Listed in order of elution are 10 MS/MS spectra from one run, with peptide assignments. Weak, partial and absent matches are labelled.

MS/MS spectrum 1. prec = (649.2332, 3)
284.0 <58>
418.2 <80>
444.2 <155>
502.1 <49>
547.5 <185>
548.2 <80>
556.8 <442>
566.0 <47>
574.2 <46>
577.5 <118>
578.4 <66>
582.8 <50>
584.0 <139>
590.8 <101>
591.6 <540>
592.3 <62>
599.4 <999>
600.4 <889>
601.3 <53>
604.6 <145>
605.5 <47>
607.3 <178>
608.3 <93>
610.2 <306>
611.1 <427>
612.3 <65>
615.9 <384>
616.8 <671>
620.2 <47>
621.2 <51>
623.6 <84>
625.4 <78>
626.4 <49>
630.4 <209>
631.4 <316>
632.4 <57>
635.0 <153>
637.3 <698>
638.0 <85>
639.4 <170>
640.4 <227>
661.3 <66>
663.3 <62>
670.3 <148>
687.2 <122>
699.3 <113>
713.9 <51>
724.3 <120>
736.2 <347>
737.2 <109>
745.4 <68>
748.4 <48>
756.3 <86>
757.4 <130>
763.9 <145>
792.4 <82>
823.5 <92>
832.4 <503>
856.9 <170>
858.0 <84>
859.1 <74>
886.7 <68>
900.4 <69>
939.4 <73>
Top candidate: ESSES[Phospho]TNTT[Phospho]IEDEDTK - very weak, 15%; alternatively ESSEST[Phospho]NTT[Phospho]IEDEDTK - very weak, 15%; alternatively ESSEST[Phospho]NT[Phospho]TIEDEDTK - very weak, 10%; alternatively ESSES[Phospho]TNT[Phospho]TIEDEDTK - very weak, 10%; alternatively something else - weak, 50%
These differ only in where the modification sits.
Marked peaks (first sequence):
616.8	precursor-H3PO4+++
556.8	b(10)-H3PO4++
736.2	y(6)
607.3	y(5)
670.3	b(11)++
757.4	y(12)++
737.2	y(6) iso1
608.3	y(5) iso1
623.6	y(10)++
792.4	b(13)++
661.3	b(11)-H2O++
621.2	b(11)-H3PO4++
502.1	b(5)-H3PO4
574.2	y(10)-H3PO4++

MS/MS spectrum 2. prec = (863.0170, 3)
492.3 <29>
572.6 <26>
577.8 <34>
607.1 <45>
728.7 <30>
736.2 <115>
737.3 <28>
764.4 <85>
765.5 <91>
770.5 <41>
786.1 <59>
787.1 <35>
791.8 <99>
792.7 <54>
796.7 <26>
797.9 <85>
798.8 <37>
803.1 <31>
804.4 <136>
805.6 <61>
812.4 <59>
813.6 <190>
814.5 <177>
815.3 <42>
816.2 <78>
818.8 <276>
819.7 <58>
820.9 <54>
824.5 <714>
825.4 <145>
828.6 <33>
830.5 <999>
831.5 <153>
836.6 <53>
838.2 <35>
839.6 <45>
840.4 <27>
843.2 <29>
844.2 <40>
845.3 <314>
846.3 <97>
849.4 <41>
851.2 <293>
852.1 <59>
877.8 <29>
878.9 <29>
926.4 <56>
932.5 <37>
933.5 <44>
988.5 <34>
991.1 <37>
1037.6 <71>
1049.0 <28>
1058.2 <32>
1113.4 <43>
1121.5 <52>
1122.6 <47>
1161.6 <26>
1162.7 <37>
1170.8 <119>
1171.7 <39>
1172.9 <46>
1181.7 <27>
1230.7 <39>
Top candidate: KNDGVKESS[Phospho]ESTNT[Phospho]TIEDEDTK - very weak, 20%; alternatively KNDGVKES[Phospho]SESTNT[Phospho]TIEDEDTK - very weak, 15%; alternatively KNDGVKESS[Phospho]ES[Phospho]TNTTIEDEDTK - very weak, 10%; alternatively KNDGVKESSES[Phospho]TNT[Phospho]TIEDEDTK - very weak, 10%; alternatively something else - weak, 45%
These differ only in where the modification sits.
Marked peaks (first sequence):
830.5	precursor-H3PO4+++
1170.8	b(20)++
736.2	y(6)
1037.6	y(17)++
926.4	b(16)++
1121.5	b(20)-H3PO4++
770.5	b(14)-H3PO4++
849.4	y(7)
988.5	y(17)-H3PO4++
492.3	y(4)
737.3	y(6) iso1

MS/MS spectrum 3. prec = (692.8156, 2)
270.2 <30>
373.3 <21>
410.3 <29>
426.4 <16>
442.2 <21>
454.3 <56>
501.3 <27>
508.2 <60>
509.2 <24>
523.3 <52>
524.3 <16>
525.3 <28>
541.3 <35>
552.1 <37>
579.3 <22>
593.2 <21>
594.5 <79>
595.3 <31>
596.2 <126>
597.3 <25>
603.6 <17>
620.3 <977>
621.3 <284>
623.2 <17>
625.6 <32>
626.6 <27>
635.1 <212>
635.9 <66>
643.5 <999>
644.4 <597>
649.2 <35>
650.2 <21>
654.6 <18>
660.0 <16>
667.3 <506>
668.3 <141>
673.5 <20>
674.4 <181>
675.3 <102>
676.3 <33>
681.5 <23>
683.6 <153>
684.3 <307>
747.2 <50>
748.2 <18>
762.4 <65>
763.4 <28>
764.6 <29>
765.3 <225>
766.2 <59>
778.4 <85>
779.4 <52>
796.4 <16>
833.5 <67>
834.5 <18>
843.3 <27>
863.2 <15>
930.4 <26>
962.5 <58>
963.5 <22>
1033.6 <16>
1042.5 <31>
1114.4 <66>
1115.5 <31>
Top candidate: S[Phospho]PSAEAAAPPPGPR - strong, 90%; alternatively SPS[Phospho]AEAAAPPPGPR - very weak, 10%
These differ only in where the modification sits.
Bonds covered: 5 of 13; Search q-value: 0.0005
Marked peaks (first sequence):
643.5	precursor-H3PO4++
620.3	y(6)
667.3	b(8)-H3PO4
621.3	y(6) iso1
765.3	b(8)
674.4	y(7)-NH3
683.6	precursor-H2O++
668.3	b(8)-H3PO4 iso1
596.2	b(7)-H3PO4
675.3	y(7)-NH3 iso1
833.5	y(9)
762.4	y(8)
766.2	b(8) iso1
962.5	y(10)
454.3	b(5)-H3PO4
523.3	y(5)
747.2	b(8)-H2O
552.1	b(5)
525.3	b(6)-H3PO4
763.4	y(8) iso1
597.3	b(7)-H3PO4 iso1
963.5	y(10) iso1
834.5	y(9) iso1
623.2	b(6)
524.3	y(5) iso1

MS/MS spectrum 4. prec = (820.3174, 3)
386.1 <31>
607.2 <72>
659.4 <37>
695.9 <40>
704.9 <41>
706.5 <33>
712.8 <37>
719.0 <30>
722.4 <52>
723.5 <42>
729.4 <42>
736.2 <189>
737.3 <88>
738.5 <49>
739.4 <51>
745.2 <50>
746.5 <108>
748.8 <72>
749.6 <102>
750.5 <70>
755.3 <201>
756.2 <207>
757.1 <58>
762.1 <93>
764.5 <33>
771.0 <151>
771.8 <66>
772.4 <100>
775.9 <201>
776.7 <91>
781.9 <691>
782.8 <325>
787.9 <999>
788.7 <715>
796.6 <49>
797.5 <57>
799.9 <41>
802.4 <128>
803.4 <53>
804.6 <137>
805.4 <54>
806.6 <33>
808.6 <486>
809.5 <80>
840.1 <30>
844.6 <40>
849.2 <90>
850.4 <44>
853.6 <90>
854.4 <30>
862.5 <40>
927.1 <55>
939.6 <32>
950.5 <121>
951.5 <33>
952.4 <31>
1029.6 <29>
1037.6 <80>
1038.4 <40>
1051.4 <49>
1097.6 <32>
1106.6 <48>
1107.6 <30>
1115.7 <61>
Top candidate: NDGVKES[Phospho]SES[Phospho]TNTTIEDEDTK - very weak, 30%; alternatively NDGVKESS[Phospho]ES[Phospho]TNTTIEDEDTK - very weak, 25%; alternatively NDGVKES[Phospho]S[Phospho]ESTNTTIEDEDTK - very weak, 15%; alternatively NDGVKES[Phospho]SEST[Phospho]NTTIEDEDTK - very weak, 10%; alternatively something else - very weak, 20%
These differ only in where the modification sits.
Marked peaks (first sequence):
787.9	precursor-H3PO4+++
781.9	y(13)++
755.3	b(13)++
736.2	y(6)
950.5	y(8)
849.2	y(7)
737.3	y(6) iso1
1037.6	y(17)++
607.2	y(5)
1051.4	y(9)
850.4	y(7) iso1
704.9	b(12)++
862.5	b(15)++
706.5	b(13)-H3PO4++
951.5	y(8) iso1
386.1	b(4)

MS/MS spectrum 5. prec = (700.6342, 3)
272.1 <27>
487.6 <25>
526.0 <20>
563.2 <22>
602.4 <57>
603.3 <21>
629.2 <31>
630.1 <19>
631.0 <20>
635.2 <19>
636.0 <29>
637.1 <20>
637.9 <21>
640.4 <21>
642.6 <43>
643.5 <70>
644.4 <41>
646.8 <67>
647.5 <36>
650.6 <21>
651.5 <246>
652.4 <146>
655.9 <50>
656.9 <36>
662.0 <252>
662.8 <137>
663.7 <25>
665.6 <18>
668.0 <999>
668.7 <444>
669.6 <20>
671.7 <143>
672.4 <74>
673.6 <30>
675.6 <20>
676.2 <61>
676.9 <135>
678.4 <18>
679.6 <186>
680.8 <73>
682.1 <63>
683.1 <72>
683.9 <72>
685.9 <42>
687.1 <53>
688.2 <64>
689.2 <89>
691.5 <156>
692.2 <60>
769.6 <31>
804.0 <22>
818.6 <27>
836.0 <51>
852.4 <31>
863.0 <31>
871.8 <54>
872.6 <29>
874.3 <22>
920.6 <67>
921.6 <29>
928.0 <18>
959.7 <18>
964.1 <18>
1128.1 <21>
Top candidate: IM[Oxidation]GFHRPGSGS[Phospho]EEENQTK - weak, 55%; alternatively IM[Oxidation]GFHRPGS[Phospho]GSEEENQTK - weak, 40%
These differ only in where the modification sits.
Marked peaks (first sequence):
668.0	precursor-H3PO4+++
671.7	y(12)++
676.9	b(12)++
692.2	b(13)-H3PO4++
769.6	y(14)-H3PO4++
863.0	b(15)++
818.6	y(14)++
563.2	b(11)-H3PO4++

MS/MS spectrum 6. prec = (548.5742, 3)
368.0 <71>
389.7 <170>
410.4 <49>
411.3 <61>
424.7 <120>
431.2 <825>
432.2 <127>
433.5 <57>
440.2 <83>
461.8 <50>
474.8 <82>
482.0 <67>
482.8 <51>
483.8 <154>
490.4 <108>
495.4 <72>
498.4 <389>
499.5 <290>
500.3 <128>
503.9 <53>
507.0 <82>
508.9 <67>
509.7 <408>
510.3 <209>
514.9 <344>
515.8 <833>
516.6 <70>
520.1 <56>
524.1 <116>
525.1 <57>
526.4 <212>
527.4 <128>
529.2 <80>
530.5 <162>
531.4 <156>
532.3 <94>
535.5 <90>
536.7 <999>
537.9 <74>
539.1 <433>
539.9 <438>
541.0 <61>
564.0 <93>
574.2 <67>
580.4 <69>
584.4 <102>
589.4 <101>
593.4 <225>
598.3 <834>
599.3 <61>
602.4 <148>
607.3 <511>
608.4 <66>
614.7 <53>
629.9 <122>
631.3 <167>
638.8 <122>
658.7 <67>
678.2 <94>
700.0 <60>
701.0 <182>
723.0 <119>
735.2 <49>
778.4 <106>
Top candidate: GET[Phospho]PVNSTM[Oxidation]SIGQAR - strong, 95%
Bonds covered: 6 of 14
Marked peaks:
598.3	b(11)-H2O++
515.8	precursor-H3PO4+++
431.2	y(4)
607.3	b(11)++
498.4	b(9)-H2O++
389.7	y(7)++
631.3	y(6)
483.8	y(9)++
432.2	y(4) iso1
638.8	y(12)++
778.4	y(7)
678.2	b(6)
440.2	y(8)++
368.0	b(3)
580.4	b(6)-H3PO4

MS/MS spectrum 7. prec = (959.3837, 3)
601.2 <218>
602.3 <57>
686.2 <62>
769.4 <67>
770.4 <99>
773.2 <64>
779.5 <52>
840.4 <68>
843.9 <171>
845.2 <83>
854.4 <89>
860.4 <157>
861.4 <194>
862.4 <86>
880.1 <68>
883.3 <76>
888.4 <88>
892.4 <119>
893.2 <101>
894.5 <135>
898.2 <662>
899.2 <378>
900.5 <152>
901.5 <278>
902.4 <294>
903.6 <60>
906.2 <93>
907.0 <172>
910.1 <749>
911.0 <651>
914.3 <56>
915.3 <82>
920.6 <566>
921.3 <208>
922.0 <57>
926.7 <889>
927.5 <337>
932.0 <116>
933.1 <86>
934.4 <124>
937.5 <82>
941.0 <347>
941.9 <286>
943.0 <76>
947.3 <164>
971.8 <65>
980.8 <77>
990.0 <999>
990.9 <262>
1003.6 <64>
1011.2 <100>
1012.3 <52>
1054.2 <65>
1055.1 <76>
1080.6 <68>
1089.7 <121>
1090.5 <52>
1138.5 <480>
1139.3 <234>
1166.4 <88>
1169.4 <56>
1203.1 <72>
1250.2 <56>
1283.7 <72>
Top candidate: EAAEAEPAEPSS[Phospho]PAAEAEGASASSTSS[Phospho]PK - very weak, 25%; alternatively EAAEAEPAEPSSPAAEAEGAS[Phospho]ASSTSS[Phospho]PK - very weak, 15%; alternatively EAAEAEPAEPS[Phospho]SPAAEAEGASASSTSS[Phospho]PK - very weak, 10%; alternatively EAAEAEPAEPSS[Phospho]PAAEAEGASASSTS[Phospho]SPK - very weak, 5%; alternatively something else - weak, 45%
These differ only in where the modification sits.
Marked peaks (first sequence):
990.0	y(20)++
926.7	precursor-H3PO4+++
898.2	b(9) or y(18)++
1138.5	y(23)++
941.0	y(20)-H3PO4++ or y(19)++
601.2	b(6)
860.4	b(18)-H3PO4++
1089.7	y(22)++ or y(23)-H3PO4++
892.4	y(19)-H3PO4++
845.2	b(17)++
1203.1	y(24)++
769.4	b(8)
773.2	y(7)
1003.6	b(22)-H3PO4++
686.2	y(6)
602.3	b(6) iso1
914.3	y(9)-NH3

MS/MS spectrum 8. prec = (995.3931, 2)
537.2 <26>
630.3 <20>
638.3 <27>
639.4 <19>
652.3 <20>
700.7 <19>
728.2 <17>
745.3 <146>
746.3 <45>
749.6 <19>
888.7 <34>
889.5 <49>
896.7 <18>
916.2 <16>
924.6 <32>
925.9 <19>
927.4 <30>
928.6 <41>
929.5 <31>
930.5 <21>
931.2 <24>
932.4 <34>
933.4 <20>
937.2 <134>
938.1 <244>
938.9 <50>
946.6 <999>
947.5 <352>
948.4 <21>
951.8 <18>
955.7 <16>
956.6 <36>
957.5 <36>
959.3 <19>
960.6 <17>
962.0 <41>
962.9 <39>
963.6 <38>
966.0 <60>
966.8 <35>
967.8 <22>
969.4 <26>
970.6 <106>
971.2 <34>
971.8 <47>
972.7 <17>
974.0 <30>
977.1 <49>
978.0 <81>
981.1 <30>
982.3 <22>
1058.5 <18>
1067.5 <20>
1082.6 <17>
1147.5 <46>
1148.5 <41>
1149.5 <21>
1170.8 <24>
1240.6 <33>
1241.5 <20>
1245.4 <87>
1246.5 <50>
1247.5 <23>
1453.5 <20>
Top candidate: DTFEHDPSES[Phospho]IDEFNK - very strong, 98%
Bonds covered: 5 of 15; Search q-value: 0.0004
Marked peaks:
946.6	precursor-H3PO4++
938.1	y(15)++
745.3	b(6)
1245.4	y(10)
1246.5	y(10) iso1
1147.5	y(10)-H3PO4
746.3	b(6) iso1
963.6	y(8)-H3PO4
932.4	y(7)
1240.6	b(11)-H3PO4
537.2	y(4)
1453.5	b(12)
652.3	y(5)
1241.5	b(11)-H3PO4 iso1
933.4	y(7) iso1
1058.5	b(9)

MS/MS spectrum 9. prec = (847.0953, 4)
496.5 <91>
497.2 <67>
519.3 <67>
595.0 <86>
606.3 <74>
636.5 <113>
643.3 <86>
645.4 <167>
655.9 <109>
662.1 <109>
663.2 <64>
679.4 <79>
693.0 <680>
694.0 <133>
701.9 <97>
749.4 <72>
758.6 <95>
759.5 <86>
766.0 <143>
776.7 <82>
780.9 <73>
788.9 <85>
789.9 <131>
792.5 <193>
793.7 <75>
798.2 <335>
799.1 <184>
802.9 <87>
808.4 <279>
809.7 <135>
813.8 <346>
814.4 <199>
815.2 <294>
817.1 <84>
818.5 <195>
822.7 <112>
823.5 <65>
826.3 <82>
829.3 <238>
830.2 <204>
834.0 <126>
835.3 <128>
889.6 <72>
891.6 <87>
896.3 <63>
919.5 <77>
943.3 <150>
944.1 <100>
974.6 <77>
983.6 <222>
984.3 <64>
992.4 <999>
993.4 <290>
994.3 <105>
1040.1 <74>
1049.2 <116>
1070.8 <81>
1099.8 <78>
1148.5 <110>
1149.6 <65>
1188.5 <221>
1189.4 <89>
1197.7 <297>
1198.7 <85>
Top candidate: HFTEQWYPVTLPTGS[Phospho]GGSGGMGS[Phospho]GGGGGSGGGSGGK - very weak, 15%; alternatively HFTEQWYPVTLPTGS[Phospho]GGS[Phospho]GGMGSGGGGGSGGGSGGK - very weak, 15%; alternatively HFTEQWYPVTLPTGSGGS[Phospho]GGMGS[Phospho]GGGGGSGGGSGGK - very weak, 15%; alternatively HFTEQWYPVTLPT[Phospho]GSGGSGGMGS[Phospho]GGGGGSGGGSGGK - very weak, 5%; alternatively something else - weak, 50%
These differ only in where the modification sits.
Marked peaks (first sequence):
992.4	b(7) or y(25)++
693.0	b(11)-H2O++
1197.7	y(29)++
829.3	b(6)
1188.5	b(9)
1049.2	y(26)++
822.7	precursor-H3PO4++++
1148.5	y(16)-H3PO4 or y(29)-H3PO4++
944.1	y(24)++
701.9	b(11)++
1189.4	b(9) iso1
891.6	y(13)
643.3	b(5)
595.0	b(9)++
1070.8	b(20)++
1040.1	y(26)-H2O++
606.3	y(8)
519.3	y(7)

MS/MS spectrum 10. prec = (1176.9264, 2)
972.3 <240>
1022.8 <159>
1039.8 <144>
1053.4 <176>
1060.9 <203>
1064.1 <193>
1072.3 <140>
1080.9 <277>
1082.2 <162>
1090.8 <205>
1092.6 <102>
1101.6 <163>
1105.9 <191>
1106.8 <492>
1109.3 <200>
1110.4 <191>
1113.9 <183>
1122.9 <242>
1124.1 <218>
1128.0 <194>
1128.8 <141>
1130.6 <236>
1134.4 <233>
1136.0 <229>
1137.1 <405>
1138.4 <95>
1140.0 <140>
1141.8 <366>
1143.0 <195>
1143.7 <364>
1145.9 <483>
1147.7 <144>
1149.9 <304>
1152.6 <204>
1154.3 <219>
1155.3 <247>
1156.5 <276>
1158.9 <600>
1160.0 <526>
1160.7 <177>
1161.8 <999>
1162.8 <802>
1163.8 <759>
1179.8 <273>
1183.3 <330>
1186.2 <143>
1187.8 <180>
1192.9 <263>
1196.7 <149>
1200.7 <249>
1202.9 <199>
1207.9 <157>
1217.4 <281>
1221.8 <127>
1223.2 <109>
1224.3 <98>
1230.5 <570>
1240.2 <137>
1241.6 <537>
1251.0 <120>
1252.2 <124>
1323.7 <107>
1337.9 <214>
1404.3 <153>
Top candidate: DDDDIDLFGSDDEEES[Phospho]EEAK - very weak, 35%; alternatively DDDDIDLFGS[Phospho]DDEEESEEAK - very weak, 20%; alternatively something else - weak, 45%
These differ only in where the modification sits.
Marked peaks (first sequence):
1404.3	y(12)

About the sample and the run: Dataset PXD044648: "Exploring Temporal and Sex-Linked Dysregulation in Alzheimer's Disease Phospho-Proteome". Sampled organism(s): Mus musculus. Sample conditions: material: hippocampus; time: 9 months of age; extract: TiO2-enriched phosphopeptides. Cleavage enzyme: trypsin. Fragmentation by CID; spectra measured on LTQ Orbitrap Elite. Fragment m/z values are accurate only to about 0.5.